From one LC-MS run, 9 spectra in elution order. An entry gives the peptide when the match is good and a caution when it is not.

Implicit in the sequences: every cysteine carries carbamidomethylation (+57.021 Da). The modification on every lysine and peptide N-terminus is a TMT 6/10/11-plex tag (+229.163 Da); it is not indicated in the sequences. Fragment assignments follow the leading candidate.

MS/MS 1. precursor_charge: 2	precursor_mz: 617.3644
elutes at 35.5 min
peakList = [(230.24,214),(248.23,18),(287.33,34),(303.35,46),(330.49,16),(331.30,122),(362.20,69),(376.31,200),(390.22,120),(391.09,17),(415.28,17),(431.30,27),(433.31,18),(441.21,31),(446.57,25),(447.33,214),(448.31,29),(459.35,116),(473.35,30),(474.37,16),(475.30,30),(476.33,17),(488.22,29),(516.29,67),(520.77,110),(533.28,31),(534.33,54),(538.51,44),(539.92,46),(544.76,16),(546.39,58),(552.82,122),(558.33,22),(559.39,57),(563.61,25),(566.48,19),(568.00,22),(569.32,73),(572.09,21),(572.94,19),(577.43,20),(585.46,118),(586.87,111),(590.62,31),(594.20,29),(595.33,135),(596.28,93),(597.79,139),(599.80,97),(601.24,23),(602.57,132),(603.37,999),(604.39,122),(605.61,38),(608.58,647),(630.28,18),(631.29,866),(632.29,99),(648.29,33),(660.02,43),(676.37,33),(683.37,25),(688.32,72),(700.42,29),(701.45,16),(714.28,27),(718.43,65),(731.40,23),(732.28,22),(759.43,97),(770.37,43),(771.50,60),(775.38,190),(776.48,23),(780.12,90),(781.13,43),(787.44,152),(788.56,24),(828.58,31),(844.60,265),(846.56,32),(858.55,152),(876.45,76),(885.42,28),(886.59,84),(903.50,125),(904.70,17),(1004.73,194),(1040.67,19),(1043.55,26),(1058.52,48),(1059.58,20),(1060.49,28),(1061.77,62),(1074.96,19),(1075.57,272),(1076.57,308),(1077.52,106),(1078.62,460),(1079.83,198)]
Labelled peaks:
m/z 376.31: y1 +K
m/z 447.33: y2 +A
m/z 546.39: y3 +V
m/z 603.37: y4 +G
m/z 718.43: y5 +D
m/z 775.38: y6 +G
m/z 903.50: y7 +Q
m/z 331.30: b1 +T
m/z 459.35: b2 +Q
m/z 516.29: b3 +G
m/z 631.29: b4 +D
m/z 688.32: b5 +G
m/z 787.44: b6 +V
m/z 858.55: b7 +A
m/z 700.42: y5-H2O
m/z 885.42: y7-H2O
m/z 886.59: y7-NH3
m/z 441.21: b2-H2O
m/z 770.37: b6-NH3
m/z 303.35: a1
m/z 431.30: a2
m/z 759.43: a6
m/z 608.58: p-H2O++
m/z 448.31: y2 M+1
m/z 604.39: y4 M+1
m/z 632.29: b4 M+1
m/z 776.48: y6 M+1
m/z 788.56: b6 M+1
m/z 904.70: y7 M+1
Proposed sequence: TQGDGVAK 99%
Elemental formula: C47[13C]8H94N12[15N]2O17
Precursor error: +1.0 ppm
Cleavage: one end was not made by the enzyme

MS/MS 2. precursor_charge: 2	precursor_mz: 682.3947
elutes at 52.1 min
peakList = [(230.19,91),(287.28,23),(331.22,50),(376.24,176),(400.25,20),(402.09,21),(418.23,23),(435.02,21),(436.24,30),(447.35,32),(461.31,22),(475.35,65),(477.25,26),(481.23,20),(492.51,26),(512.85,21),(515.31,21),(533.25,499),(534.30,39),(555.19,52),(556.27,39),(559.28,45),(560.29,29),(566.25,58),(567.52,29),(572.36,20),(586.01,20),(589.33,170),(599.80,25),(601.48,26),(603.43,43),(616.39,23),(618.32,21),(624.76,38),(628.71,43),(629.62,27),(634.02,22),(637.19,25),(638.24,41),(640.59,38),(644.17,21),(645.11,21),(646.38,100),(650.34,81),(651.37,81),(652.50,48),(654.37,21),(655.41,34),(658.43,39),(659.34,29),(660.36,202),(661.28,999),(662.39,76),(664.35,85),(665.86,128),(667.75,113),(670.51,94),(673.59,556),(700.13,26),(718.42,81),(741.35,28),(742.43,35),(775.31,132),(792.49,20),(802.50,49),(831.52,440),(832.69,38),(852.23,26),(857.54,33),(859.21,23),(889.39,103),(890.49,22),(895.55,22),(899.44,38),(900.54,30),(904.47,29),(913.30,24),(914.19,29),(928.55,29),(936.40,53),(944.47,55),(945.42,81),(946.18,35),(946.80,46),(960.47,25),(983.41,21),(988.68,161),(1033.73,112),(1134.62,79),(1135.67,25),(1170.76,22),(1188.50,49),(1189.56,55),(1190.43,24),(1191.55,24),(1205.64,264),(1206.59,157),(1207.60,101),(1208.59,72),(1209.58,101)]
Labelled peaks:
m/z 376.24: y1 +K
m/z 475.35: y2 +V
m/z 589.33: y3 +N
m/z 718.42: y4 +E
m/z 831.52: y5 +L
m/z 1033.73: y7 +SN[Deamidated]
m/z 331.22: b1 +T
m/z 418.23: b2 +S
m/z 533.25: b3 +N[Deamidated]
m/z 646.38: b4 +L
m/z 775.31: b5 +E
m/z 889.39: b6 +N
m/z 572.36: y3-NH3
m/z 928.55: y6-H2O
m/z 400.25: b2-H2O
m/z 515.31: b3-H2O
m/z 618.32: a4
m/z 960.47: a7
m/z 673.59: p-H2O++
m/z 534.30: b3 M+1
m/z 832.69: y5 M+1
m/z 890.49: b6 M+1
Proposed sequence: TSN[Deamidated]LENVK 99%
Elemental formula: C53[13C]8H104N12[15N]2O20
Precursor error: -0.9 ppm

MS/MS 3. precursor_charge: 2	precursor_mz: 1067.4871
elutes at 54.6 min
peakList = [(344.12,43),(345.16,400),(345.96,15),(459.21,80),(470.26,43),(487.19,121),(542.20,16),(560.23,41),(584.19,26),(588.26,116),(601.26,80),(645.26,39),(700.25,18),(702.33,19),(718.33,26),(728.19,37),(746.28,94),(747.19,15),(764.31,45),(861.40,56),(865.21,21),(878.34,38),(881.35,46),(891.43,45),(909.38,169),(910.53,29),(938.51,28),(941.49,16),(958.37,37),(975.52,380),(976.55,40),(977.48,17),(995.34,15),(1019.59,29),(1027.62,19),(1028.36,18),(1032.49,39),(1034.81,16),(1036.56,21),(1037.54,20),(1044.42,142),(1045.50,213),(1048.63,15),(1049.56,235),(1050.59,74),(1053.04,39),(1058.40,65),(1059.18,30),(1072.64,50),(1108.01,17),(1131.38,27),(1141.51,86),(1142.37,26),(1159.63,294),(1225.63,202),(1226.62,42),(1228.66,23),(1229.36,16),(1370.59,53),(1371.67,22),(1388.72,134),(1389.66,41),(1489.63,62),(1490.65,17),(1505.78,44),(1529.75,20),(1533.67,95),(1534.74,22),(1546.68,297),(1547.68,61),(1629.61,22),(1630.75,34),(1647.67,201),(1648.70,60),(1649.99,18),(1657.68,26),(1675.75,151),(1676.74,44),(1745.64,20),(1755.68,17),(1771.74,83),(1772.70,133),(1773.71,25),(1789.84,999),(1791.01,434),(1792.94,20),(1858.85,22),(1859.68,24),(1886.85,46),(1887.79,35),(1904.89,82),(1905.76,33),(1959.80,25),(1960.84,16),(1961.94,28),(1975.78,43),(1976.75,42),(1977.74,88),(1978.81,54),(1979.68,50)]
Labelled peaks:
m/z 487.19: y4
m/z 601.26: y5 +N
m/z 764.31: y6 +Y
m/z 878.34: y7 +N
m/z 975.52: y8 +P
m/z 1225.63: y10 +YS
m/z 1388.72: y11 +Y
m/z 1489.63: y12 +T
m/z 1546.68: y13 +G
m/z 1675.75: y14 +E
m/z 1789.84: y15 +N
m/z 345.16: b1 +N[Deamidated]
m/z 459.21: b2 +N
m/z 588.26: b3 +E
m/z 645.26: b4 +G
m/z 746.28: b5 +T
m/z 909.38: b6 +Y
m/z 1159.63: b8 +YS
m/z 1533.67: b11 +PNY
m/z 1647.67: b12 +N
m/z 1959.80: b15 +PQS
m/z 470.26: y4-NH3
m/z 584.19: y5-NH3
m/z 861.40: y7-NH3
m/z 958.37: y8-NH3
m/z 1045.50: y9-NH3
m/z 1657.68: y14-H2O
m/z 1771.74: y15-H2O
m/z 1772.70: y15-NH3
m/z 891.43: b6-H2O
m/z 1141.51: b8-H2O
m/z 1629.61: b12-H2O
m/z 1630.75: b12-NH3
m/z 560.23: a3
m/z 718.33: a5
m/z 881.35: a6
m/z 1044.42: a7 or y9-H2O
m/z 747.19: b5 M+1
m/z 910.53: b6 M+1
m/z 976.55: y8 M+1
m/z 1226.62: y10 M+1
m/z 1389.66: y11 M+1
m/z 1490.65: y12 M+1
m/z 1534.74: b11 M+1
m/z 1547.68: y13 M+1
m/z 1648.70: b12 M+1
m/z 1676.74: y14 M+1
m/z 1773.71: y15-NH3 M+1
m/z 1791.01: y15 M+1
m/z 1960.84: b15 M+1
Proposed sequence: N[Deamidated]NEGTYYSPNYNPQSR 65%; else NN[Deamidated]EGTYYSPNYNPQSR 30%
The site of the modification is ambiguous.

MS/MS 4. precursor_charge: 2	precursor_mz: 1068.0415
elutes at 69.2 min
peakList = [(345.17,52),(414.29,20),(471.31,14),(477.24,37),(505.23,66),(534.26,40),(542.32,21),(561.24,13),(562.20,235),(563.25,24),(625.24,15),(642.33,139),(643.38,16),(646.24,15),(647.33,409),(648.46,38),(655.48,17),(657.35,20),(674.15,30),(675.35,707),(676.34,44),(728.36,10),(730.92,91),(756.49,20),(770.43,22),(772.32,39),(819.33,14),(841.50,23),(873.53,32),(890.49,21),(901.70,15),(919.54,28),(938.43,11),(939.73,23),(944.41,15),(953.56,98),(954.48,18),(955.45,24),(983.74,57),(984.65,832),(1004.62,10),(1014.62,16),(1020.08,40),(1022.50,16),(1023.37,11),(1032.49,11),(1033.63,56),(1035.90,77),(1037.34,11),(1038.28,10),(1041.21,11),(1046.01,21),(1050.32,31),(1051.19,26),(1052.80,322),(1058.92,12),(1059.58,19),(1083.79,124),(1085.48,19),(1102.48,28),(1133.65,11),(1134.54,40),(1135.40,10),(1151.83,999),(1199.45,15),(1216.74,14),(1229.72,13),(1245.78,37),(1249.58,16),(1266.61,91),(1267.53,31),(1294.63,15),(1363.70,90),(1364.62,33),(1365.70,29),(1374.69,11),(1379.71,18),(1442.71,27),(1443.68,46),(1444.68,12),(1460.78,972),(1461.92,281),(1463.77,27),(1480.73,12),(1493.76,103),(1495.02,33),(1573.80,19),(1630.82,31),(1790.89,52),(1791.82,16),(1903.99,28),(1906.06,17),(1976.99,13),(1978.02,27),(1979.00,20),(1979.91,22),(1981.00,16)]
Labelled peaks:
m/z 642.33: y6
m/z 770.43: y7 +Q
m/z 955.45: y9 +NA
m/z 1052.80: y10 +P
m/z 1151.83: y11 +V
m/z 1266.61: y12 +D
m/z 1363.70: y13 +P
m/z 1460.78: y14 +P
m/z 730.92: y14++
m/z 1630.82: y16 +GL
m/z 1790.89: y17 +C
m/z 345.17: b1 +D
m/z 505.23: b2 +C
m/z 562.20: b3 +G
m/z 675.35: b4 +L
m/z 772.32: b5 +P
m/z 984.65: b7 +PD
m/z 1083.79: b8 +V
m/z 1294.63: b10 +PN
m/z 1365.70: b11 +A
m/z 1493.76: b12 +Q
m/z 1903.99: b16
m/z 1134.54: y11-NH3
m/z 1442.71: y14-H2O
m/z 1443.68: y14-NH3
m/z 657.35: b4-H2O
m/z 477.24: a2
m/z 534.26: a3
m/z 647.33: a4
m/z 563.25: b3 M+1
m/z 643.38: y6 M+1
m/z 676.34: b4 M+1
m/z 1135.40: y11-NH3 M+1
m/z 1267.53: y12 M+1
m/z 1364.62: y13 M+1
m/z 1444.68: y14-NH3 M+1
m/z 1461.92: y14 M+1
m/z 1791.82: y17 M+1
Proposed sequence: DCGLPPDVPNAQPALEGR 99%
Elemental formula: C88[13C]4H148N25[15N]O30S
Precursor error: +0.2 ppm
Cleavage: one end was not made by the enzyme

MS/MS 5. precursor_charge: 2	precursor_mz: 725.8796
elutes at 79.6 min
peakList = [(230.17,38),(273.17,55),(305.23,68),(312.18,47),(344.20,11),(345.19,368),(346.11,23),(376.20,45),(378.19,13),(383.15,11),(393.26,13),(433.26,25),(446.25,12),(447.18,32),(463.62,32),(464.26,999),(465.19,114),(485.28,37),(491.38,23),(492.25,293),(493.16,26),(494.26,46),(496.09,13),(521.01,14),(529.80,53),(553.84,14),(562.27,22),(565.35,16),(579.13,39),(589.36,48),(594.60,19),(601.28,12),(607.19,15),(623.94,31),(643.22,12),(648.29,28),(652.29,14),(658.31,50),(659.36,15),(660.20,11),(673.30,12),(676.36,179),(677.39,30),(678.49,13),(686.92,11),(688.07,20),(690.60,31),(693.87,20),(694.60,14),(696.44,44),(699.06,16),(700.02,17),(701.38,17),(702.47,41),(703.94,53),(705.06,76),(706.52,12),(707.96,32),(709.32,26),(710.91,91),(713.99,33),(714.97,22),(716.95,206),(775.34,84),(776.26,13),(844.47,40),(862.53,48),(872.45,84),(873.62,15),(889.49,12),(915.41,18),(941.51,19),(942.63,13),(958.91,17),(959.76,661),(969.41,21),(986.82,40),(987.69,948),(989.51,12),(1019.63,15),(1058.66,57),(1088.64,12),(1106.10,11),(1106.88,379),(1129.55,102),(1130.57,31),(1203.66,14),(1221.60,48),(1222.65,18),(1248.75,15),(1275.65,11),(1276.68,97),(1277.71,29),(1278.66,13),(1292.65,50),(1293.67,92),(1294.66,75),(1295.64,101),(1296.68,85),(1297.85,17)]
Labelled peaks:
m/z 775.34: y7
m/z 862.53: y8 +S
m/z 345.19: b1 +N[Deamidated]
m/z 492.25: b2 +F
m/z 589.36: b3 +P
m/z 676.36: b4 +S
m/z 872.45: b6 +PV
m/z 987.69: b7 +D
m/z 1058.66: b8 +A
m/z 1129.55: b9 +A
m/z 1276.68: b10 +F
m/z 305.23: y2-NH3
m/z 376.20: y3-NH3
m/z 447.18: y4-NH3
m/z 562.27: y5-NH3
m/z 658.31: b4-H2O
m/z 969.41: b7-H2O
m/z 648.29: a4
m/z 464.26: y4 or a2
m/z 716.95: p-H2O++
m/z 493.16: b2 M+1
m/z 677.39: b4 M+1
m/z 776.26: y7 M+1
m/z 873.62: b6 M+1
m/z 1130.57: b9 M+1
m/z 1277.71: b10 M+1
Proposed sequence: N[Deamidated]FPSPVDAAFR 99%
Elemental formula: C64[13C]4H100N15[15N]O19
Precursor error: -0.6 ppm

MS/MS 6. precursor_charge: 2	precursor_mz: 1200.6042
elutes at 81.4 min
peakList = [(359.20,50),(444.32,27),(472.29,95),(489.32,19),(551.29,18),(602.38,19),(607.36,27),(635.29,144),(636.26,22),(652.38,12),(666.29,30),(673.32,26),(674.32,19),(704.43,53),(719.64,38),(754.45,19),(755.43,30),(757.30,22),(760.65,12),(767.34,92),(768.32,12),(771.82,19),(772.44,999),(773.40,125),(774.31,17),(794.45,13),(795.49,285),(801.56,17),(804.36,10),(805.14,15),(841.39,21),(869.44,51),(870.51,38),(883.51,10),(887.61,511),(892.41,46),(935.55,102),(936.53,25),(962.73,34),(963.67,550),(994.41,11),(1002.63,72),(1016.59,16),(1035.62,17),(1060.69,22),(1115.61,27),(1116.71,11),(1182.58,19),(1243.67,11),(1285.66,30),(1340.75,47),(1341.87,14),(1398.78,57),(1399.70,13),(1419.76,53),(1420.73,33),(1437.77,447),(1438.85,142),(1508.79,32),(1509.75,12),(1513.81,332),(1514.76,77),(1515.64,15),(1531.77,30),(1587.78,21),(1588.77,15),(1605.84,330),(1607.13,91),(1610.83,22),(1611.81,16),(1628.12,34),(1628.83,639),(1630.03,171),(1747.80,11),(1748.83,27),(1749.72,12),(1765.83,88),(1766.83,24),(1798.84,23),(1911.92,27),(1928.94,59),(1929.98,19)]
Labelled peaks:
m/z 489.32: y4
m/z 602.38: y5 +I
m/z 772.44: y7 +GI
m/z 887.61: y8 +N[Deamidated]
m/z 1002.63: y9 +D
m/z 1115.61: y10 +I
m/z 1340.75: y12 +PQ
m/z 1437.77: y13 +P
m/z 719.64: y13++
m/z 1508.79: y14 +A
m/z 1605.84: y15 +P
m/z 1765.83: y16 +C
m/z 1928.94: y17 +Y
m/z 359.20: b1 +E
m/z 472.29: b2 +I
m/z 635.29: b3 +Y
m/z 795.49: b4 +C
m/z 892.41: b5 +P
m/z 963.67: b6 +A
m/z 1060.69: b7 +P
m/z 1285.66: b9 +PQ
m/z 1398.78: b10 +I
m/z 1513.81: b11 +D
m/z 1628.83: b12 +N[Deamidated]
m/z 1798.84: b14 +GI
m/z 755.43: y7-NH3
m/z 869.44: y8-H2O
m/z 1419.76: y13-H2O
m/z 1587.78: y15-H2O
m/z 1748.83: y16-NH3
m/z 1610.83: b12-H2O
m/z 444.32: a2
m/z 607.36: a3
m/z 767.34: a4
m/z 935.55: a6
m/z 636.26: b3 M+1
m/z 773.40: y7 M+1
m/z 1116.71: y10 M+1
m/z 1341.87: y12 M+1
m/z 1399.70: b10 M+1
m/z 1438.85: y13 M+1
m/z 1509.75: y14 M+1
m/z 1514.76: b11 M+1
m/z 1749.72: y16-NH3 M+1
m/z 1766.83: y16 M+1
m/z 1929.98: y17 M+1
Proposed sequence: EIYCPAPPQIDN[Deamidated]GIIQGER 99%
Elemental formula: C102[13C]4H167N26[15N]O34S
Precursor error: -2.3 ppm

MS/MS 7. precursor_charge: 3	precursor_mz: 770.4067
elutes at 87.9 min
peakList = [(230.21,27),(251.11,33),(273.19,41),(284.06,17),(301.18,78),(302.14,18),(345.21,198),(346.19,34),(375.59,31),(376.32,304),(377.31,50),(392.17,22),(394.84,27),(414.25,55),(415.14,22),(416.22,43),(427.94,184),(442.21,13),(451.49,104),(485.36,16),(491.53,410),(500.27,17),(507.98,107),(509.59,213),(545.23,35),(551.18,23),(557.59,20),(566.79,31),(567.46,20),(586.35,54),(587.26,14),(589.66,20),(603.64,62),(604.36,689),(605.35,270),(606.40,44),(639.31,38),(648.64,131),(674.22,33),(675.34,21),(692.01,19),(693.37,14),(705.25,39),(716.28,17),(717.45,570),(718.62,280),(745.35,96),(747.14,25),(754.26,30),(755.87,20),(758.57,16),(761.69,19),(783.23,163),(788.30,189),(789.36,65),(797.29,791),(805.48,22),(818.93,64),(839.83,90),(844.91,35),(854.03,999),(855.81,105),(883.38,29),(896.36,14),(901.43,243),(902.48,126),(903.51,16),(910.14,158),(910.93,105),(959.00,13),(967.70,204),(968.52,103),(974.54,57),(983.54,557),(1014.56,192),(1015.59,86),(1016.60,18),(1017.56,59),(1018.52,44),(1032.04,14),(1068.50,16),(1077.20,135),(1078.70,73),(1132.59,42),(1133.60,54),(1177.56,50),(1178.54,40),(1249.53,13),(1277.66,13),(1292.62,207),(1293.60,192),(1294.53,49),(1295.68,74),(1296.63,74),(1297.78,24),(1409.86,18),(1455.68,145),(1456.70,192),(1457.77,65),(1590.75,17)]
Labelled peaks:
m/z 376.32: y1 +K
m/z 491.53: y2 +D
m/z 604.36: y3 +I
m/z 717.45: y4 +L
m/z 427.94: y5++ +H
m/z 1017.56: y6 +Y
m/z 509.59: y6++
m/z 1132.59: y7 +D
m/z 566.79: y7++
m/z 1295.68: y8 +Y
m/z 648.64: y8++
m/z 345.21: b1 +N[Deamidated]
m/z 416.22: b2 +A
m/z 545.23: b3 +E
m/z 674.22: b4 +E
m/z 788.30: b5 +N
m/z 901.43: b6 +L
m/z 451.49: b6++
m/z 1014.56: b7 +I
m/z 1177.56: b8 +Y
m/z 1292.62: b9 +D
m/z 1455.68: b10 +Y
m/z 797.29: b11++ +H
m/z 910.14: b13++ +LI
m/z 967.70: b14++ +D
m/z 586.35: y3-H2O
m/z 639.31: y8-H2O++
m/z 883.38: b6-H2O
m/z 507.98: b7++ or y10+++
m/z 377.31: y1 M+1
m/z 587.26: y3-H2O M+1
m/z 605.35: y3 M+1
m/z 718.62: y4 M+1
m/z 789.36: b5 M+1
m/z 902.48: b6 M+1
m/z 1015.59: b7 M+1
m/z 1018.52: y6 M+1
m/z 1178.54: b8 M+1
m/z 1293.60: b9 M+1
m/z 1296.63: y8 M+1
Proposed sequence: N[Deamidated]AEENLIYDYHLIDK 90%; else NAEEN[Deamidated]LIYDYHLIDK 5%
The site of the modification is ambiguous.
Elemental formula: C99[13C]8H163N21[15N]2O33
Precursor error: -0.4 ppm

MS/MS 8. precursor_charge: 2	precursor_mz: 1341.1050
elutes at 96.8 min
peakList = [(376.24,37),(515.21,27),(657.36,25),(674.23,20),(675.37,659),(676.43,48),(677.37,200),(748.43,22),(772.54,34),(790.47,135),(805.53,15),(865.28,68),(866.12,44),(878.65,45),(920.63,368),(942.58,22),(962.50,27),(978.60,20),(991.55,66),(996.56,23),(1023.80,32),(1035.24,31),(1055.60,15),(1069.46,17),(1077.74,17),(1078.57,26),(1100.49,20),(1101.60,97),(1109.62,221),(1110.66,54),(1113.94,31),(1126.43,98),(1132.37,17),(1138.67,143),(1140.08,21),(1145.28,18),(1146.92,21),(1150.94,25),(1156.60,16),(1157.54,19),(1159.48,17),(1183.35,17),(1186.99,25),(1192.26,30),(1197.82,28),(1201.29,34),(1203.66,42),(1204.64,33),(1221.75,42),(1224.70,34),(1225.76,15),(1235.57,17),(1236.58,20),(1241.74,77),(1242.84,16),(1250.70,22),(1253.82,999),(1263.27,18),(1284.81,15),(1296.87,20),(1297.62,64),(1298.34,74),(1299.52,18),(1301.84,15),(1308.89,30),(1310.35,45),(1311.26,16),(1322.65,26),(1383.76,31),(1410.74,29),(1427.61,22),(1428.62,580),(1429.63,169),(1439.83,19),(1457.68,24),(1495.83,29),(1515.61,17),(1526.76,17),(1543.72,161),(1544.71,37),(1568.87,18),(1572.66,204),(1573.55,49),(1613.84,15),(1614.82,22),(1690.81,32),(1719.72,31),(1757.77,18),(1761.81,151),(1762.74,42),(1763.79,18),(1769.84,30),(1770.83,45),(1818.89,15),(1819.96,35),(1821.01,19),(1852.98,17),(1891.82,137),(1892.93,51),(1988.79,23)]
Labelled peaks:
m/z 376.24: y1 +K
m/z 675.37: y4 +PSD
m/z 790.47: y5 +D
m/z 962.50: y7 +GD
m/z 1109.62: y8 +F
m/z 1224.70: y9 +D
m/z 1428.62: y11 +GF
m/z 1543.72: y12 +D
m/z 1690.81: y13 +F
m/z 1761.81: y14 +A
m/z 677.37: b5
m/z 748.43: b6 +A
m/z 920.63: b8 +GD
m/z 991.55: b9 +A
m/z 1138.67: b10 +F
m/z 1253.82: b11 +D
m/z 1457.68: b13 +GF
m/z 1572.66: b14 +D
m/z 1719.72: b15 +F
m/z 1891.82: b17 +GD
m/z 657.36: y4-H2O
m/z 1410.74: y11-H2O
m/z 1235.57: b11-H2O
m/z 1236.58: b11-NH3
m/z 1988.79: b18-H2O
m/z 676.43: y4 M+1
m/z 1225.76: y9 M+1
m/z 1429.63: y11 M+1
m/z 1573.55: b14 M+1
m/z 1762.74: y14 M+1
m/z 1892.93: b17 M+1
Proposed sequence: FAGGDAGDAFDGFDFGDDPSDK 99%
Elemental formula: C113[13C]8H167N25[15N]2O42
Precursor error: -0.6 ppm
Cleavage: one end was not made by the enzyme

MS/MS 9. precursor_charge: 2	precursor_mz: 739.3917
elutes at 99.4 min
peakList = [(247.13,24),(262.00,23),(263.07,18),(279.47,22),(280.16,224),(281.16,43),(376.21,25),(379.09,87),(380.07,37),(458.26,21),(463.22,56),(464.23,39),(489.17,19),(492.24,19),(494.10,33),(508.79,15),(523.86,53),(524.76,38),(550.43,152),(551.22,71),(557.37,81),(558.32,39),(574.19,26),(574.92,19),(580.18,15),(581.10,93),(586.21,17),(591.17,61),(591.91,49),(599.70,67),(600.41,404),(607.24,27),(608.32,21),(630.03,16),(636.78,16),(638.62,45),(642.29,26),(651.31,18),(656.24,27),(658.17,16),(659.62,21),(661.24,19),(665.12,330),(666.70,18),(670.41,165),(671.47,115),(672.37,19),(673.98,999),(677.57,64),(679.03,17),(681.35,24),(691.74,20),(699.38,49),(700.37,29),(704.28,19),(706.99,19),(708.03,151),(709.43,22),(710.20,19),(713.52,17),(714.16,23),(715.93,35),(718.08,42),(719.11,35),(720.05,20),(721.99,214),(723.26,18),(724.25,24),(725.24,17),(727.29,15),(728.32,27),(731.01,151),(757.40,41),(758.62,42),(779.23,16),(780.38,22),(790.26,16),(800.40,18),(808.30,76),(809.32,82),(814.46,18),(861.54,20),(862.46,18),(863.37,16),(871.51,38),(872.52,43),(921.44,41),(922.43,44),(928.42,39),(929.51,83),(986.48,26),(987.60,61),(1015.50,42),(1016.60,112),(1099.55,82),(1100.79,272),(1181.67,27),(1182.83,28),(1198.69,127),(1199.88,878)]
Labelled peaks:
m/z 280.16: y2 +M[Oxidation]N
m/z 379.09: y3 +V
m/z 492.24: y4 +L
m/z 607.24: y5 +D
m/z 808.30: y7 +SN
m/z 921.44: y8 +L
m/z 458.26: b2 +LD
m/z 557.37: b3 +V
m/z 670.41: b4 +L
m/z 757.40: b5 +S
m/z 871.51: b6 +N
m/z 986.48: b7 +D
m/z 1099.55: b8 +L
m/z 1198.69: b9 +V
m/z 262.00: y2-H2O
m/z 1181.67: b9-NH3
m/z 558.32: b3 M+1
Proposed sequence: LDVLSNDLVM[Oxidation]N 90%
Elemental formula: C60[13C]4H109N14[15N]O22S
Precursor error: -0.6 ppm
Cleavage: one end was not made by the enzyme

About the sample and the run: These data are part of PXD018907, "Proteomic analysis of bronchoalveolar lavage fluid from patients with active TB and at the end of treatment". The sample was sourced from Homo sapiens. The sample: material: bronchoalveolar lavage fluid supernatant; mixed groups: active TB pretreatment and end of treatment in one TMT set; extract: albumin and IgG depleted, C18 StageTip fractionated peptides; fraction: fraction 3. Cleavage enzyme: trypsin. MS/MS on Orbitrap Fusion Lumos, fragmentation by CID. Low-resolution MS/MS; allow 0.5 m/z on fragment masses.